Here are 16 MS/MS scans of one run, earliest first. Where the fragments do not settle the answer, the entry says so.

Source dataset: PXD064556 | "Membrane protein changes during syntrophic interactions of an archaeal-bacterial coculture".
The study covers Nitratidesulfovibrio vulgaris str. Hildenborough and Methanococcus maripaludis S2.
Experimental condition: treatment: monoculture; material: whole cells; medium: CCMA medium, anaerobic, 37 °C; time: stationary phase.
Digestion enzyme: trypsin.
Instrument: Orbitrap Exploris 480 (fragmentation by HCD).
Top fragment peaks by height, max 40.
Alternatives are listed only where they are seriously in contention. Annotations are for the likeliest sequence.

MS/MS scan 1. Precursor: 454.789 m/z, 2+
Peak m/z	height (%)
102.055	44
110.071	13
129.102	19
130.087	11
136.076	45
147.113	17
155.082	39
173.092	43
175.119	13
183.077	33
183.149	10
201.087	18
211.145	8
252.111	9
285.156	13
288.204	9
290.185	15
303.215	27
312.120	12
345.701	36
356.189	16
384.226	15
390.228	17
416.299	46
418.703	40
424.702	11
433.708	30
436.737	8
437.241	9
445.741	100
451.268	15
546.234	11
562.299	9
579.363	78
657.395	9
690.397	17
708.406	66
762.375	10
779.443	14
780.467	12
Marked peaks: [(147.11, "y1"), (780.47, "y7"), (129.10, "y1-H2O"), (130.09, "y1-NH3"), (110.07, "H immonium")]
Putative peptide: KGVLNHLK, probability 0.35

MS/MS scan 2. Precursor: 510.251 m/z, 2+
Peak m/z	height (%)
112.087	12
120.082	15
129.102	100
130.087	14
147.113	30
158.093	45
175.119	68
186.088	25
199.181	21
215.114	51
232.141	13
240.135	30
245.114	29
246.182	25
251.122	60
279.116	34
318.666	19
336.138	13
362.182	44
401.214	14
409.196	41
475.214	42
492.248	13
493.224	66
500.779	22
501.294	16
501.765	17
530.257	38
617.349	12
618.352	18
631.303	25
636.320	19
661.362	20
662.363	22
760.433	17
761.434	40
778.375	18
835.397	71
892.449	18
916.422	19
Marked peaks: no assignments
Putative peptide: none found

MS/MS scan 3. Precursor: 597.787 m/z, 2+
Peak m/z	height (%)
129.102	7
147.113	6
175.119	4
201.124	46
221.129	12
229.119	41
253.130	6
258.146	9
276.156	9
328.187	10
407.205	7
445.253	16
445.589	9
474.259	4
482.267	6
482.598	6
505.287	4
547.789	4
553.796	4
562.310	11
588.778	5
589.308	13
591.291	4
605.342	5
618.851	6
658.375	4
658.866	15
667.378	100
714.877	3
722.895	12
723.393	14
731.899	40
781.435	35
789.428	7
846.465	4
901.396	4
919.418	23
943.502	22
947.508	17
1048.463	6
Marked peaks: [(147.11, "y1"), (276.16, "y2"), (919.42, "b7"), (1048.46, "b8"), (129.10, "y1-H2O"), (258.15, "y2-H2O"), (901.40, "b7-H2O"), (588.78, "prec-H2O(2+)")]
Putative peptide: ELFREEDEK, probability 0.50

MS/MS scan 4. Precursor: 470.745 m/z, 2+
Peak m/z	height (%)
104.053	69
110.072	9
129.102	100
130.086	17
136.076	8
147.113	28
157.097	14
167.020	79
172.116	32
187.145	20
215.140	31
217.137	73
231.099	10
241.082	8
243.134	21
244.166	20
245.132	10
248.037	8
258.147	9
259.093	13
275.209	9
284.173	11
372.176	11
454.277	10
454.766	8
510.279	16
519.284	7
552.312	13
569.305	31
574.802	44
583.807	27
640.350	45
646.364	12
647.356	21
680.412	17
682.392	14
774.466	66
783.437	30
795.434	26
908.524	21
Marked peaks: no assignments
Putative peptide: unidentified
Some peaks fit a peptide that may have been co-isolated: GVTIDVAHK (2+, m/z 470.27): y1 147.11, b2 157.10, b3 258.15, y2 284.17, y4 454.28, y5 569.31, y6 682.39, y7 783.44

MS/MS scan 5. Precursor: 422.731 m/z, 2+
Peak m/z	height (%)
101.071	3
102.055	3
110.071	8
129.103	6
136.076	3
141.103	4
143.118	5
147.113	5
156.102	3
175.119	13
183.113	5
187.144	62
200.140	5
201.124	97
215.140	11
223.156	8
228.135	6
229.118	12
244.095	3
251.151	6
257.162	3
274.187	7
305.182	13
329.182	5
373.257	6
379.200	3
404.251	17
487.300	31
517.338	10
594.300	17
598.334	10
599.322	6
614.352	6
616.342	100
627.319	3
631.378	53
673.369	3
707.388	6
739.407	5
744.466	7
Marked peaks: [(175.12, "y1"), (274.19, "y2"), (373.26, "y3"), (487.30, "y4"), (616.34, "y5"), (229.12, "b2"), (257.16, "y2-NH3"), (598.33, "y5-H2O"), (599.32, "y5-NH3"), (201.12, "a2"), (244.10, "int. EN"), (102.06, "E immonium")]
Putative peptide: DIENVVR, probability 0.95
Elemental formula: C35H61N11O13
Matched intensity: 50%
Backbone bonds with an ion: 5 of 6
Probably mixed in: TLNIVGTK (2+, m/z 423.26): y1 147.11, b2 215.14, y3 305.18, b3 329.18, y4 404.25, y5 517.34, y6 631.38, y7 744.47

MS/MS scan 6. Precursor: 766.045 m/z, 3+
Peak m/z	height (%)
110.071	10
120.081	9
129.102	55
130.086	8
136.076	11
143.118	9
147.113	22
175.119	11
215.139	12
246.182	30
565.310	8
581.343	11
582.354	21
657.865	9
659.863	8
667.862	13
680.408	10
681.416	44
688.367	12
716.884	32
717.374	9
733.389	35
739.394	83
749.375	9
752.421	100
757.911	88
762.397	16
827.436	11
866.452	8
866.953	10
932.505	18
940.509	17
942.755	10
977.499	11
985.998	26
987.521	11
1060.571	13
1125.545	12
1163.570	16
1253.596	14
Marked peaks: no assignments
Putative peptide: no confident match

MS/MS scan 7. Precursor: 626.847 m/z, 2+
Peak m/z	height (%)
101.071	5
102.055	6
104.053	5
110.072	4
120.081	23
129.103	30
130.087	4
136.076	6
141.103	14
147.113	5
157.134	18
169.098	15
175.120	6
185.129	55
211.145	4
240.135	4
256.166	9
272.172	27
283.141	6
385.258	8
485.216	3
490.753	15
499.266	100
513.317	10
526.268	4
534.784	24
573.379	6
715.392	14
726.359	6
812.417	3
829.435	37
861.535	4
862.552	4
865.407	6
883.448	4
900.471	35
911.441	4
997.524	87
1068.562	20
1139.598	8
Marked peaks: no assignments
Putative peptide: unassigned

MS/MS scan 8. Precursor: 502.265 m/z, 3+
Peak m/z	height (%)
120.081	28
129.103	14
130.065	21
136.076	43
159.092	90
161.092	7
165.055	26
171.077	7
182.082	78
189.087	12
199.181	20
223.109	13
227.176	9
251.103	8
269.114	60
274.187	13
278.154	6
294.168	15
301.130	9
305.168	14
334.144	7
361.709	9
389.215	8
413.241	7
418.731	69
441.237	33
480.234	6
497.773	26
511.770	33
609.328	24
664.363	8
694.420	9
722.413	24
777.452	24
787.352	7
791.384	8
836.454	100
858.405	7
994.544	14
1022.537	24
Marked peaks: no assignments
Putative peptide: no peptide assigned

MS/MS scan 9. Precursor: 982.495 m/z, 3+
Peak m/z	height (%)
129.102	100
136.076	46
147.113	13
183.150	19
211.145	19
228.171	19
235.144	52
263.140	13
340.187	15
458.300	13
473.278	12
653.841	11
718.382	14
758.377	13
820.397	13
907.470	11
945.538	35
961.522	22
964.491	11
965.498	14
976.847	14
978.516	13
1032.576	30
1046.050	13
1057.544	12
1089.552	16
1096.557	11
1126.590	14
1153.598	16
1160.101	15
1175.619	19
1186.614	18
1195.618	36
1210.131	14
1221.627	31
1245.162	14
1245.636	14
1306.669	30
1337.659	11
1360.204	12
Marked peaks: no assignments
Putative peptide: unassigned

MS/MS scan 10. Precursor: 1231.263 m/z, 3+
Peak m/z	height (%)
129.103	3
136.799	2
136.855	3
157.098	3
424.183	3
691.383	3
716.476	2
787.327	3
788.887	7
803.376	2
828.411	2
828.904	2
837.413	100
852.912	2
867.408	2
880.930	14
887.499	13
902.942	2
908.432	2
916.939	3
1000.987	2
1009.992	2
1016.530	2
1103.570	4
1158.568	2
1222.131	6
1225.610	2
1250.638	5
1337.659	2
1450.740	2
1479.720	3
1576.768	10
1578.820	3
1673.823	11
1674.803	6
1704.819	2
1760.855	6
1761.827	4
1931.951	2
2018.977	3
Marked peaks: no assignments
Putative peptide: no peptide assigned

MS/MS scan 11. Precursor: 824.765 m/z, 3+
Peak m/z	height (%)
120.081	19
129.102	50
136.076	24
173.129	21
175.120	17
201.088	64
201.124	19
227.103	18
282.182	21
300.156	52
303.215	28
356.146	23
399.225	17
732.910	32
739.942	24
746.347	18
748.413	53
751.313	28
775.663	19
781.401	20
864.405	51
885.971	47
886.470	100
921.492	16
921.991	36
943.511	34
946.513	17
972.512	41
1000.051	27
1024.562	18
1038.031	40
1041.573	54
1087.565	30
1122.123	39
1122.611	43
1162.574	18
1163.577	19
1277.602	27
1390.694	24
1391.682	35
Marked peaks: no assignments
Putative peptide: unknown

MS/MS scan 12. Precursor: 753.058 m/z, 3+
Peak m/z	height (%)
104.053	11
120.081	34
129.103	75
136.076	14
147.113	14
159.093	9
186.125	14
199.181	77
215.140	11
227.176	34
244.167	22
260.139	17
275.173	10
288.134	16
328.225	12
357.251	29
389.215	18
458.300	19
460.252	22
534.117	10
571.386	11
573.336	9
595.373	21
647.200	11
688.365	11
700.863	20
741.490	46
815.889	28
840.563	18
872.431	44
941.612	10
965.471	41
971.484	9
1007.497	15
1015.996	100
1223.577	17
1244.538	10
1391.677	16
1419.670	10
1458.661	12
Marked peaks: no assignments
Putative peptide: unknown

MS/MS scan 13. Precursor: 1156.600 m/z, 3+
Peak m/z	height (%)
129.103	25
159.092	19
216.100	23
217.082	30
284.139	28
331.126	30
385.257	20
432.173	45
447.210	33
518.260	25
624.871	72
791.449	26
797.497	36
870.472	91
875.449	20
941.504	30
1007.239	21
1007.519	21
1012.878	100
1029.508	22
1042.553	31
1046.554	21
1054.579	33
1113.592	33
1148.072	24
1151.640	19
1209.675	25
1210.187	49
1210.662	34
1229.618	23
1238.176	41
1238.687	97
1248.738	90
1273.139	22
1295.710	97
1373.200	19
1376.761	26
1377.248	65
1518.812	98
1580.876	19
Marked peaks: [(385.26, "y3"), (797.50, "y7"), (1248.74, "y11"), (624.87, "y11(2+)"), (1580.88, "y14"), (1054.58, "y19(2+)"), (1210.19, "y22(2+)"), (1238.69, "y23(2+)"), (1295.71, "y24(2+)"), (1377.25, "y25(2+)"), (1518.81, "y27(2+)"), (1046.55, "y28(3+)"), (217.08, "b2"), (331.13, "b3"), (432.17, "b4"), (216.10, "int. NT"), (284.14, "int. PW"), (159.09, "W immonium")]
Putative peptide: SENTPWYNGPTLAEVIDGFQPPEKPTTLPLR, probability 0.90
Elemental formula: C158H239N39O49
Matched intensity: 55%
Backbone bonds with an ion: 12 of 30

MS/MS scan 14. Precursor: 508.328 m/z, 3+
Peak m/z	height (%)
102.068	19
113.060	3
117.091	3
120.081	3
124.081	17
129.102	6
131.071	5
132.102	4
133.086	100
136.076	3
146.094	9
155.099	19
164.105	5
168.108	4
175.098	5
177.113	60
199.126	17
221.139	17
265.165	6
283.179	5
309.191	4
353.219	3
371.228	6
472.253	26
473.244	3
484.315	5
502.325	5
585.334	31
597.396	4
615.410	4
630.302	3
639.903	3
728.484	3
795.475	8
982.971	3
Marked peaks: [(132.10, "y1"), (502.33, "y4"), (615.41, "y5"), (472.25, "b4"), (585.33, "b5"), (795.48, "b7"), (484.32, "y4-H2O"), (597.40, "y5-H2O"), (353.22, "int. LKE-H2O"), (371.23, "int. LKE")]
Putative peptide: RISDIPLLLKEII, probability 0.99
Elemental formula: C71H127N17O19
Matched intensity: 23%
Backbone bonds with an ion: 6 of 12

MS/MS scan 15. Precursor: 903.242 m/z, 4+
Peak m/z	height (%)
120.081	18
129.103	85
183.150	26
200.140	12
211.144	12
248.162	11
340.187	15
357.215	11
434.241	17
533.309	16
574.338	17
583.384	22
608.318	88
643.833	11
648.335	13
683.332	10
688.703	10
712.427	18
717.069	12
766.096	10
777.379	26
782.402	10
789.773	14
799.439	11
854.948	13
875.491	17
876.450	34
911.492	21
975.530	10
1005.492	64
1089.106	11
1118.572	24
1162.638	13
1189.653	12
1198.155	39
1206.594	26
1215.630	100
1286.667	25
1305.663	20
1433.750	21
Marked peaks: [(248.16, "y2"), (434.24, "y3"), (533.31, "y4"), (648.34, "y5"), (777.38, "y6"), (876.45, "y7"), (1005.49, "y8"), (1118.57, "y9"), (1215.63, "y10"), (608.32, "y10(2+)"), (1286.67, "y11"), (643.83, "y11(2+)"), (357.22, "b3"), (583.38, "b5"), (712.43, "b6"), (875.49, "b7"), (1206.59, "b10"), (1305.66, "b11"), (1433.75, "b12"), (854.95, "b14(2+)"), (911.49, "b15(2+)"), (975.53, "b16(2+)"), (688.70, "b17(3+)"), (1089.11, "b18(2+)"), (1162.64, "b19(2+)"), (1198.16, "b20(2+)"), (129.10, "y1-H2O"), (340.19, "b3-NH3"), (183.15, "int. PI-CO"), (211.14, "int. PI"), (683.33, "int. PIEVED"), (120.08, "F immonium")]
Putative peptide: KIDLIEYSEDVKQFIKNIFAPIEVEDVWTK, probability 0.90
Elemental formula: C169H261N37O50
Matched intensity: 90%
Backbone bonds with an ion: 22 of 29

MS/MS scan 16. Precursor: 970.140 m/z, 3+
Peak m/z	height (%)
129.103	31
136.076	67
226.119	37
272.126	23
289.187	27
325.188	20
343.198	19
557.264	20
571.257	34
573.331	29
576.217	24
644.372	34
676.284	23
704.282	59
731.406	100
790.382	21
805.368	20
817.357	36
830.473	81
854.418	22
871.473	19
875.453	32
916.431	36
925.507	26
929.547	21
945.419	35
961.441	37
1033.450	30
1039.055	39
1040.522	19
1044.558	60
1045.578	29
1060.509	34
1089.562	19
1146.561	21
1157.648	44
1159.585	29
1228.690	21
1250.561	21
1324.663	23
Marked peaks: no assignments
Putative peptide: no peptide assigned